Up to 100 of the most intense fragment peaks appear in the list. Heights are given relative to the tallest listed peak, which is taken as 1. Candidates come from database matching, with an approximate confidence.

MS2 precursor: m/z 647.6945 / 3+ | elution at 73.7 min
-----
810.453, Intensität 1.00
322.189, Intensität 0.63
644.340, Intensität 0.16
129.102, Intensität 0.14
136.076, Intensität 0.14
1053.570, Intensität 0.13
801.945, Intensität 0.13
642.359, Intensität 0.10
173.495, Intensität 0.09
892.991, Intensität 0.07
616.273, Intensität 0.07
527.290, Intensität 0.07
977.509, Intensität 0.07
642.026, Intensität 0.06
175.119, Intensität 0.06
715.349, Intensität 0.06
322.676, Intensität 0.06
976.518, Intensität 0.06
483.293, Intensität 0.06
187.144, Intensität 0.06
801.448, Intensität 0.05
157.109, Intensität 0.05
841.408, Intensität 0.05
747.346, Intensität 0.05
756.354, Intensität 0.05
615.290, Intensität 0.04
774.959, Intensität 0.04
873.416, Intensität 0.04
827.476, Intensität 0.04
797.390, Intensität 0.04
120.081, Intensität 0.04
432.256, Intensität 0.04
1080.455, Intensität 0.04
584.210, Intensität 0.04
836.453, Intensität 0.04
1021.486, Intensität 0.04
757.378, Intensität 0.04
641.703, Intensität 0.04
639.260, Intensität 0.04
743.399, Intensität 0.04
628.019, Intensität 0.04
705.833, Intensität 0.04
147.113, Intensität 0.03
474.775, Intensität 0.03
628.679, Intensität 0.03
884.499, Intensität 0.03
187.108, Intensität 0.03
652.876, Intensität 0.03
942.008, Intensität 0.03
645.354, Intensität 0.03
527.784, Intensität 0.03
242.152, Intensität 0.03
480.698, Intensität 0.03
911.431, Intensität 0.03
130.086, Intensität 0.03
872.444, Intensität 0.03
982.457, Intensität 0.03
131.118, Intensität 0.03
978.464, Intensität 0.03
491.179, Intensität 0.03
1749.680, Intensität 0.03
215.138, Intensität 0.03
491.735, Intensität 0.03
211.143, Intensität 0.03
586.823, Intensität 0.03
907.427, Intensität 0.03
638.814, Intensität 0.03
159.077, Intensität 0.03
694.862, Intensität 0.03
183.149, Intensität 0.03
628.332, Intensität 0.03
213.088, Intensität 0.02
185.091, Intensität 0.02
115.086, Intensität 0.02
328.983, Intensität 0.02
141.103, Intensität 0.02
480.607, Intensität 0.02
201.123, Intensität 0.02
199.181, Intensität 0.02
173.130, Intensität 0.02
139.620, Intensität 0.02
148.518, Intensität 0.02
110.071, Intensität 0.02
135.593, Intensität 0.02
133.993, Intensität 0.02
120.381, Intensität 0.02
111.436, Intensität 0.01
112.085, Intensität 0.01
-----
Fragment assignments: 120.081 [immonium F] | 157.109 [y1-H2O] | 173.130 [internal LS-CO] | 175.119 [y1] | 183.149 [internal PI-CO] | 201.123 [internal LS] | 211.143 [internal PI] | 322.189 [y2] | 474.775 [b9-NH3 2+] | 483.293 [b9 2+] | 642.026 [prec-NH3 3+] | 642.359 [prec-NH3 3+ isotope] | 652.876 [b12 2+] | 694.862 [y13 2+] | 801.448 [b15-H2O 2+] | 801.945 [b15-NH3 2+] | 810.453 [b15 2+] | 892.991 [y16 2+] | 976.518 [y8]
Sequences that fit:
* RPIK[Carboxymethyl]GAAGRPLELSDFR	0.35
Precursor neutral mass: 1940.062 Da

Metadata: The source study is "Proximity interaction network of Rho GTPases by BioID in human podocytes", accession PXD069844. The sample under study is from Homo sapiens. Sample details: material: immortalized podocytes, streptavidin pulldown; treatment: BioID bait Cdc42; genotype: wild type. The proteins underwent trypsin digestion. Spectrometer: Orbitrap Fusion.